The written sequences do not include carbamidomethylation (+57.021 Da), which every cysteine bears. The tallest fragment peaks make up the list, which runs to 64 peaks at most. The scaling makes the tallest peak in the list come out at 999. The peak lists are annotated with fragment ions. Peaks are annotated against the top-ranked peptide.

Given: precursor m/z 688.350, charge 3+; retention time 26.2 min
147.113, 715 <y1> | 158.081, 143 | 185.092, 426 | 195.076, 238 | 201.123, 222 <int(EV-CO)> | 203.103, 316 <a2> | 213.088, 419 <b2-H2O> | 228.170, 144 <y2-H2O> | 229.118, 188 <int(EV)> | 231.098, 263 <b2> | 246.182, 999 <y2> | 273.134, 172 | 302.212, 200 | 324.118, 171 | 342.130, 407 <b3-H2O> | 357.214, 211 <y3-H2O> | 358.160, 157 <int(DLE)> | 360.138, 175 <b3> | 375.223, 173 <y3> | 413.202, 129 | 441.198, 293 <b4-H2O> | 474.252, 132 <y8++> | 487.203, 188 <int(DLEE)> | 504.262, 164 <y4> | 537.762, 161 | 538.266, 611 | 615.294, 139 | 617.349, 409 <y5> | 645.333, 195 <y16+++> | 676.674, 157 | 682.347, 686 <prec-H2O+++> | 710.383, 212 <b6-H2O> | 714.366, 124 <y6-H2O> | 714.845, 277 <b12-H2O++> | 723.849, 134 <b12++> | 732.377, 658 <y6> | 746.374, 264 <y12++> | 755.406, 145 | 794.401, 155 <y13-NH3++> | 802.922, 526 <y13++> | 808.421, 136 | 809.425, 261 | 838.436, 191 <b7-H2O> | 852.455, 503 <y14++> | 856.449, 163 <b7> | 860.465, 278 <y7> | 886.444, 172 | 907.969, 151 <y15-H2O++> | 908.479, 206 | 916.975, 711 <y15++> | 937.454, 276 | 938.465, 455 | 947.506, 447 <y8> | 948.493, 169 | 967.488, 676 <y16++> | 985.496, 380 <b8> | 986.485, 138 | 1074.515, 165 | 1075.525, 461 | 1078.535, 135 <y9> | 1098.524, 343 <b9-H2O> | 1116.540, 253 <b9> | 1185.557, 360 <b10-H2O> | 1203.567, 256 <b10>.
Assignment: ETEVLRQEMSKDLEEVK (almost certain)
Formula: C86H147N23O33S; Share of listed intensity explained: 73%; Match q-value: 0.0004; Order not fixed by the main ion series: R6-Q7

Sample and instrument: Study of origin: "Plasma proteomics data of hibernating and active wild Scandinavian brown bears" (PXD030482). The sample is from Ursus arctos arctos. Plasma proteomics of wild subadult Scandinavian brown bears sampled during hibernation (winter) and in the active state (summer). Paired winter and summer samples from the same bears allow identification of proteins linked to hibernation physiology. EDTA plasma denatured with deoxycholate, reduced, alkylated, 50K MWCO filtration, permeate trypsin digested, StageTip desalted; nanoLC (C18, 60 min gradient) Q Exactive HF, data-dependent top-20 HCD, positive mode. Proteins were digested with trypsin. Run on Q Exactive HF, fragmented with HCD.